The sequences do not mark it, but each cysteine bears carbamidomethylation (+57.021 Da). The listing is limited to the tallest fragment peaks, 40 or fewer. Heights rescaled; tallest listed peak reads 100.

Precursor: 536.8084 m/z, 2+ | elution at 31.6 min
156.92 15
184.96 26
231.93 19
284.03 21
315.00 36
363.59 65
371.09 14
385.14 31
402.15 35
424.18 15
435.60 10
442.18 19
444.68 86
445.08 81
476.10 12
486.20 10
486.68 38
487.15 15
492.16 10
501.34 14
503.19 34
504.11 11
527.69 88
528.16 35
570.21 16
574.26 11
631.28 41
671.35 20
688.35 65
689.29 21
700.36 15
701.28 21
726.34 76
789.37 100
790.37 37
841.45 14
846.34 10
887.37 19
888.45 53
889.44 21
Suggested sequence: AIVTGGATGIGR (very high)
Modifications: none | Elemental formula: C45H81N15O15 | Precursor error: -1.3 ppm | Matched intensity: 66% | Cleavages seen: 9 of 11 | Neutral mass: 1071.602 Da
What each peak is: [(156.92, "a2 or y1-H2O"), (184.96, "b2"), (231.93, "y2"), (284.03, "b3"), (385.14, "b4"), (402.15, "y4"), (424.18, "b5-H2O"), (442.18, "b5"), (444.68, "y10 2+"), (486.20, "y5-NH3"), (492.16, "y11-H2O 2+"), (501.34, "y11 2+"), (503.19, "y5"), (504.11, "y5 iso1"), (527.69, "p-H2O 2+"), (570.21, "b7"), (574.26, "y6"), (631.28, "y7"), (671.35, "b8"), (688.35, "y8"), (689.29, "y8 iso1"), (700.36, "a9"), (789.37, "y9"), (790.37, "y9 iso1"), (841.45, "b10"), (888.45, "y10"), (889.44, "y10 iso1")]

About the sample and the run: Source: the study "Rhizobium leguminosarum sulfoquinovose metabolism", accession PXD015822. In terms of species, the sample is from Rhizobium cf. leguminosarum. The sample: material: whole cell lysate; treatment: sulfoquinovose. Digestion enzyme: trypsin. Data were collected with CID fragmentation on LTQ Orbitrap Elite. MS2 resolution: low (0.5 m/z tolerance).